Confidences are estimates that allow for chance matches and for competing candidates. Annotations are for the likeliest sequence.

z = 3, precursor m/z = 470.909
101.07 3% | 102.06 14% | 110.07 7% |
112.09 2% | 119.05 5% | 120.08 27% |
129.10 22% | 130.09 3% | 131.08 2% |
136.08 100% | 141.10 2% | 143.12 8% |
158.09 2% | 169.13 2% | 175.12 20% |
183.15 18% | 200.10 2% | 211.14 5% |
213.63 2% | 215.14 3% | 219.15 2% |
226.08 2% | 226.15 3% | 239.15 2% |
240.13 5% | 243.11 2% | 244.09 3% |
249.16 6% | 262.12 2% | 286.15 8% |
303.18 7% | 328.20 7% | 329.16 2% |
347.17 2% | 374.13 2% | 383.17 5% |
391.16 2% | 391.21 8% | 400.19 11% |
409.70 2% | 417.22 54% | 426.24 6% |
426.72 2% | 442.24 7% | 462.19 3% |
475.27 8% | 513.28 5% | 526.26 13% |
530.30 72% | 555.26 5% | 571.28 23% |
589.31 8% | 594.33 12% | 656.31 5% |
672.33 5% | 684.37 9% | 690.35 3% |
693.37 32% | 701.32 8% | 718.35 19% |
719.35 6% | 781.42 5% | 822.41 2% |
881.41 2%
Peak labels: y1 = 175.12; y2 = 303.18; y3 = 417.22; y4 = 530.30; y5 = 693.37; y6 = 822.41; b3 = 328.20; b4 = 475.27; b5 = 589.31; b6 = 718.35; b7 = 881.41; y1-NH3 = 158.09; y2-NH3 = 286.15; y3-NH3 = 400.19; y4-NH3 = 513.28; b2-H2O = 239.15; b2-NH3 = 240.13; b2-H2O^2 = 120.08; b6-NH3 = 701.32; internal QA = 200.10; internal NE-H2O = 226.08; internal NQ = 243.11; internal NE = 244.09; internal FN = 262.12; internal QAF = 347.17; internal FNE = 391.16; Imm-Q = 101.07; Imm-E = 102.06; Imm-R-NH3 = 112.09; Imm-Y = 136.08
Candidate: KQAFNEYLNQR (0.99)
PTMs: none
Theoretical neutral mass: 1409.7052 Da
Matched intensity: 67%
Bonds covered: 8 of 10
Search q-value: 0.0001
Measured neutral mass: 1409.705 Da
Stretches of unproven order: K1-A3

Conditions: The peptides result from digestion with trypsin. Instrument = Q Exactive.